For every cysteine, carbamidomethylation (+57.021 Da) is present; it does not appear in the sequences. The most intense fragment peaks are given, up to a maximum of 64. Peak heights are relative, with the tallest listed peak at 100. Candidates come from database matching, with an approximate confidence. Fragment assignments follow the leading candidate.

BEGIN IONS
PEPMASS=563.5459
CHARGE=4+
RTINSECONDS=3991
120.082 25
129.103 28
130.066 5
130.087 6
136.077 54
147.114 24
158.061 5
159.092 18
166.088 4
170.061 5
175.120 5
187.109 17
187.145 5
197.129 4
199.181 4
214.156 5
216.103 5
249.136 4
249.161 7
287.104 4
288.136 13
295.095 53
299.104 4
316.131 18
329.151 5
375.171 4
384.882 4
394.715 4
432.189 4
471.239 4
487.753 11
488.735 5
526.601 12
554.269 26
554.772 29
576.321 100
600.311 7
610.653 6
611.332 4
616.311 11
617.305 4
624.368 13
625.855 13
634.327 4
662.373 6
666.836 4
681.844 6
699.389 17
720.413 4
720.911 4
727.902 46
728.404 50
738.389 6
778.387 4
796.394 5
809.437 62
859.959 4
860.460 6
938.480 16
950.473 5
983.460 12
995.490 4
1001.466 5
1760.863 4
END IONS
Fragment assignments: y1 (175.120), y9^2 (576.321), y10^2 (625.855), y11^2 (699.389), y12^2 (727.902), y13^2 (809.437), y14^2 (859.959), b5 (634.327), b8 (1001.466), b5-H2O (616.311), b5-NH3 (617.305), b8-H2O (983.460), a2 (214.156), internal VP (197.129), imm. F (120.082), imm. Y (136.077), y12^2+i (728.404), y14^2+i (860.460)
Peptide call: QIYQTYGFVPSRKEEIHR
Reliability: fairly high
Mods: none; Formula: C102H155N29O29; Precursor error: -0.0 ppm; From protein: Heat shock 70 kDa protein 13 (HSPA13, P48723); Residues: 270-287; Residues the ladder does not order: Q1-Q4, P10-H17

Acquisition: Sample: Homo sapiens. The study compares the secreted proteins (secretome) of parental MDA-MB-231 breast cancer cells and a bone-tropic subclone (1833). Both were grown under normoxia or hypoxia for 24 h. Conditioned media were analysed by label-free proteomics (two repeats) and by SILAC with standard and reverse labelling (two repeats). Sample details: strain: MDA-MB-231 parental; material: conditioned medium (secretome); treatment: hypoxia (1% oxygen); time: 24 h; medium: serum-free DMEM; method: label-free. Protein digestion was performed with trypsin. Fragmented using HCD.